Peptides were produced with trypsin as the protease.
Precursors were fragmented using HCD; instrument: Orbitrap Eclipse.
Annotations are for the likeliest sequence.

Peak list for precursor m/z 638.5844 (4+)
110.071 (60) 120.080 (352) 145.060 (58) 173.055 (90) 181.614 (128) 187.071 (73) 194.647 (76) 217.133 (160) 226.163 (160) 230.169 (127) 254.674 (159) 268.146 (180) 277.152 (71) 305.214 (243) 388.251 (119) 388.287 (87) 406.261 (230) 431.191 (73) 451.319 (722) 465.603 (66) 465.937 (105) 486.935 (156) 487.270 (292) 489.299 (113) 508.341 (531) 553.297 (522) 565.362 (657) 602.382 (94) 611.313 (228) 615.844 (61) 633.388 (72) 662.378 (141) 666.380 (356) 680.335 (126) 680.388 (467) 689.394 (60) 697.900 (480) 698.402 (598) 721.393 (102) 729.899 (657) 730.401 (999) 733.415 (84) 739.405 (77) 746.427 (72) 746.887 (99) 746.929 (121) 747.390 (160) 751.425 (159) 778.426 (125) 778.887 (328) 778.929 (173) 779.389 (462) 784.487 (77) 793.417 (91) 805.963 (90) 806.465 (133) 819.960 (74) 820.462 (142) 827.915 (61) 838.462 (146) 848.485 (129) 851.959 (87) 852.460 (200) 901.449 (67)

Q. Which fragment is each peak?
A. {"451.319": "y1 +K[+304.2071]", "226.163": "y1++", "508.341": "y2 +G", "254.674": "y2++", "565.362": "y3 +G", "680.388": "y4 +D", "751.425": "y5 +A", "406.261": "b1 +[+304.2071]-T", "553.297": "b2 +M[+15.9949]", "666.380": "b3 +I", "778.887": "b10++", "662.378": "y4-H2O", "733.415": "y5-H2O", "489.299": "b2-CH4SO", "602.382": "b3-CH4SO", "848.485": "b5-H3PO4", "615.844": "b8-H3PO4++", "729.899": "b10-H3PO4++", "778.426": "b11-H3PO4++", "851.959": "b12-H3PO4++", "145.060": "internal-DG-CO", "173.055": "internal-DG", "187.071": "internal-AD", "431.191": "internal-DPFA", "611.313": "internal-PERLD", "120.080": "imm. F", "305.214": "cleaved tag", "730.401": "b10-H3PO4++ isotope", "778.929": "b11-H3PO4++ isotope", "779.389": "b10++ isotope"}

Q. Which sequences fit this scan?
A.
1. [+304.2071]-TM[+15.9949]IIS[+79.9663]PERLDPFADGGK[+304.2071] - confident, 99%

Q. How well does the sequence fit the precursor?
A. A theoretical m/z of 638.5835 puts the error at +1.4 ppm.

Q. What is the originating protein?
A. Splicing factor 3B subunit 1 (SF3B1, O75533), residues 125 to 141.

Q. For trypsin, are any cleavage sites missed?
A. 1; cleavage was missed after R8.